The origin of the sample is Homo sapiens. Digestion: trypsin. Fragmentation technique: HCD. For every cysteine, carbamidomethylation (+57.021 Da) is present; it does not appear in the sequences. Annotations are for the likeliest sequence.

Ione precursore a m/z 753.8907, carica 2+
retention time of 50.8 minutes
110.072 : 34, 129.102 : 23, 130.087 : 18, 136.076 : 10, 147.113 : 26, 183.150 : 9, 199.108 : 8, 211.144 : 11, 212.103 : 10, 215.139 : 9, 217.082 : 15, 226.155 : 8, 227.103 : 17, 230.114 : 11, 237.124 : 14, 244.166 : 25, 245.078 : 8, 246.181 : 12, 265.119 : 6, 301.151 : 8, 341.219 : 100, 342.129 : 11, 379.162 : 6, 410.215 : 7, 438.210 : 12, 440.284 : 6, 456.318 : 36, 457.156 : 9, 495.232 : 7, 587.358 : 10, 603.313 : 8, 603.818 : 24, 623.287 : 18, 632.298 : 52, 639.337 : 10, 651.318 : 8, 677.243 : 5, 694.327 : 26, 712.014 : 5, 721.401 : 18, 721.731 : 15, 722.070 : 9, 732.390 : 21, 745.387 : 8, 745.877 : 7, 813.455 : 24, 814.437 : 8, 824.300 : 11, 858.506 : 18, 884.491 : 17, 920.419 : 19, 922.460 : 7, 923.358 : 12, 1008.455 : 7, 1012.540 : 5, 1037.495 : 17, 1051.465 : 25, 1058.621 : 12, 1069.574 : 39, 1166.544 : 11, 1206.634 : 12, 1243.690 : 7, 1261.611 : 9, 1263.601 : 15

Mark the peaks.
147.113: y1
246.181: y2
456.318: y4
587.358: y5
813.455: y7
884.491: y8
1012.540: y9
1069.574: y10
1206.634: y11
603.818: y11++
639.337: y12++
230.114: b2
301.151: b3
438.210: b4
495.232: b5
623.287: b6
694.327: b7
920.419: b9
1051.465: b10
1261.611: b12
129.102: y1-H2O
130.087: y1-NH3
212.103: b2-H2O
410.215: a4
183.150: internal PL-CO
199.108: internal PE-CO
211.144: internal PL
227.103: internal PE
110.072: Imm-H

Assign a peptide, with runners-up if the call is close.
[Carbamyl]-SVAHGQAPEMPLVK [99%]

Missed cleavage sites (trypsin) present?
No site was missed.

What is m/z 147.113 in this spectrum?
m/z 147.113 corresponds to y1, i.e. the last residue (K), charge 1+.

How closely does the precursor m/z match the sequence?
That is an error of +0.5 ppm, since the calculated m/z is 753.8903.